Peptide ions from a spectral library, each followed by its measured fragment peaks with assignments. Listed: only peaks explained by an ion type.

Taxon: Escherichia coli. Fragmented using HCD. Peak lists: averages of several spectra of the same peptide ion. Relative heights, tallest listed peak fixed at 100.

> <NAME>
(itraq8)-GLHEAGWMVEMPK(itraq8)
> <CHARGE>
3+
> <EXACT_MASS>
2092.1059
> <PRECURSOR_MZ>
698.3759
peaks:
1. 110.072 : 100 immonium H
2. 548.371 : 92 y2
3. 435.244 : 92 b6²⁺
4. 451.318 : 55 y1
5. 159.093 : 51 immonium W
6. 371.214 : 44 b4²⁺
7. 528.284 : 40 b7²⁺
8. 475.318 : 35 b2
9. 306.692 : 35 b3²⁺
10. 406.733 : 32 b5²⁺
11. 593.805 : 28 b8²⁺
12. 274.689 : 28 y2²⁺
13. 869.481 : 26 b6
14. 305.211 : 23 cleaved tag
15. 362.234 : 21 b1
16. 104.054 : 20 immonium M
17. 612.380 : 15 b3
18. 447.323 : 12 a2
19. 741.422 : 12 b4
20. 679.417 : 11 y3
21. 102.056 : 11 immonium E
22. 229.119 : 11 internal VE
23. 1055.561 : 10 b7
24. 808.459 : 9 y4
25. 812.459 : 9 b5
26. 1027.567 : 7 a7
Est. probability: 0.99

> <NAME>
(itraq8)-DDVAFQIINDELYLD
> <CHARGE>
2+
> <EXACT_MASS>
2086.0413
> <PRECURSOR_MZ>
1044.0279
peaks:
1. 980.506 : 100 b6
2. 705.375 : 74 b4
3. 136.077 : 72 immonium Y
4. 1093.590 : 59 b7
5. 535.268 : 47 b2
6. 852.444 : 38 b5
7. 249.162 : 38 internal LY-CO
8. 634.336 : 36 b3
9. 230.079 : 32 internal ND
10. 359.124 : 31 internal NDE
11. 277.158 : 23 internal LY
12. 1206.681 : 23 b8
13. 343.164 : 20 internal IND
14. 276.137 : 19 internal FQ
15. 101.072 : 18 immonium Q
16. 245.079 : 18 internal DE
17. 420.240 : 17 b1
18. 472.206 : 14 internal INDE
19. 305.212 : 12 cleaved tag
20. 228.136 : 11 internal IN
21. 247.131 : 10 y2
22. 243.136 : 9 internal EL
23. 102.056 : 8 immonium E
24. 227.177 : 7 internal II
25. 1564.769 : 7 b11
26. 358.164 : 7 internal DEL
27. 199.182 : 7 internal II-CO
Est. probability: 0.99

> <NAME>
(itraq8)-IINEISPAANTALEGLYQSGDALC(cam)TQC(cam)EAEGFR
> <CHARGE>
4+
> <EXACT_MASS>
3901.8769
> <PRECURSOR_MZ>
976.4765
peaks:
1. 136.077 : 100 immonium Y
2. 974.587 : 93 b6
3. 418.297 : 83 b1
4. 774.469 : 78 b4
5. 1257.507 : 73 y10
6. 887.556 : 70 b5
7. 379.211 : 69 y3
8. 175.120 : 52 y1
9. 868.367 : 47 y7
10. 1097.476 : 46 y9
11. 531.381 : 43 b2
12. 956.578 : 37 b6-H2O
13. 579.293 : 36 y5
14. 216.100 : 34 internal NT
15. 292.131 : 32 internal YQ
16. 169.098 : 32 internal PA
17. 508.256 : 30 y4
18. 645.425 : 29 b3
19. 1213.713 : 29 b9
20. 708.333 : 25 y6
21. 996.421 : 25 y8
22. 300.157 : 25 internal LEG
23. 305.212 : 24 cleaved tag
24. 354.180 : 24 internal PAAN
25. 1370.590 : 24 y11
26. 1142.677 : 23 b8
27. 240.136 : 22 internal PAA
28. 198.089 : 22 internal NT-H2O
29. 101.072 : 21 immonium Q
30. 141.103 : 21 internal PA-CO
31. 1700.703 : 20 y15
32. 244.095 : 19 internal NE
33. 102.056 : 18 immonium E
34. 133.044 : 18 immonium C(cam)
35. 269.126 : 17 internal ANT-H2O
36. 260.089 : 17 internal SGD
37. 1442.630 : 15 y12+i
38. 1441.628 : 14 y12
39. 243.135 : 14 internal EI
40. 287.137 : 14 internal ANT
41. 256.131 : 13 internal SPA
42. 1613.664 : 12 y14
43. 390.301 : 12 a1
44. 388.149 : 12 internal QSGD
Est. probability: 0.99

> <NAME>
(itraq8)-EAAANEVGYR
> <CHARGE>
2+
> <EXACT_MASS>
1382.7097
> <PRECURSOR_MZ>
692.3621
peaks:
1. 175.120 : 100 y1
2. 434.255 : 84 b1
3. 950.474 : 64 y9
4. 305.211 : 48 cleaved tag
5. 494.276 : 44 y4
6. 136.077 : 40 immonium Y
7. 505.293 : 33 b2
8. 879.436 : 31 y8
9. 576.333 : 28 b3
10. 158.093 : 27 y1-NH3
11. 890.455 : 20 b6
12. 647.370 : 19 b4
13. 102.056 : 18 immonium E
14. 808.396 : 17 y7
15. 395.208 : 16 y3
16. 378.178 : 15 y3-NH3
17. 761.409 : 15 b5
18. 737.355 : 14 y6
19. 406.260 : 13 a1
Est. probability: 0.99

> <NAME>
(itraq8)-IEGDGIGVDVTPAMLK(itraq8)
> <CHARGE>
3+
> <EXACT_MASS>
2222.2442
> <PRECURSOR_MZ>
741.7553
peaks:
1. 451.316 : 100 y1
2. 863.535 : 68 y5
3. 1160.610 : 50 b9
4. 946.515 : 46 b7
5. 418.296 : 41 b1
6. 889.494 : 35 b6
7. 564.401 : 34 y2
8. 695.443 : 25 y3
9. 305.210 : 24 cleaved tag
10. 272.124 : 24 internal GVD
11. 547.339 : 24 b2
12. 719.388 : 23 b4
13. 432.270 : 23 y5²⁺
14. 300.138 : 19 internal PAM
15. 316.151 : 16 internal DVT
16. 766.476 : 15 y4
17. 104.054 : 13 immonium M
18. 1045.583 : 13 b8
19. 964.578 : 12 y6
20. 861.496 : 12 a6
21. 270.146 : 10 internal TPA
Est. probability: 0.99

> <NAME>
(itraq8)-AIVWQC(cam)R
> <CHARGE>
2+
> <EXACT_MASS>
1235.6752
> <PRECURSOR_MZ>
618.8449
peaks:
1. 376.249 : 100 b1
2. 175.121 : 80 y1
3. 159.093 : 45 immonium W
4. 489.336 : 43 b2
5. 861.449 : 43 y6
6. 748.363 : 38 y5
7. 588.404 : 33 b3
8. 158.094 : 29 y1-NH3
9. 649.294 : 28 y4
10. 305.212 : 27 cleaved tag
11. 318.126 : 27 y2-NH3
12. 101.072 : 26 immonium Q
13. 463.214 : 13 y3
14. 335.152 : 13 y2
15. 446.186 : 12 y3-NH3
16. 632.266 : 11 y4-NH3
17. 348.254 : 10 a1
18. 133.044 : 10 immonium C(cam)
19. 461.346 : 9 a2
Est. probability: 0.99